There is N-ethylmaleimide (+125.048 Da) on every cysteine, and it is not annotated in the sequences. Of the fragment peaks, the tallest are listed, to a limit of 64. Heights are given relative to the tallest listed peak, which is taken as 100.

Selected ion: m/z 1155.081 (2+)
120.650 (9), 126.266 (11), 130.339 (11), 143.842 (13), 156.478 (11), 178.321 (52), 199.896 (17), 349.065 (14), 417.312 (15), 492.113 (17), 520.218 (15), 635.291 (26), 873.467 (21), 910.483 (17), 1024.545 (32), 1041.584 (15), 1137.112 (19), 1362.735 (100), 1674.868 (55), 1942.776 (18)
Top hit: MPSTFAPSQPLQGGPSPSQLGPK
ID confidence: 60%
Other candidates: another sequence or form [40%]
Measured neutral mass: 2308.147 Da
Interpreted peaks: 1362.735 = y14 | 1674.868 = y17 | 1024.545 = y11 | 635.291 = b6 | 873.467 = y18++ | 910.483 = y9

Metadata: The study's record names Yarrowia lipolytica and Rhodotorula toruloides. Proteins were subjected to digestion with trypsin. Peptides were fragmented with HCD.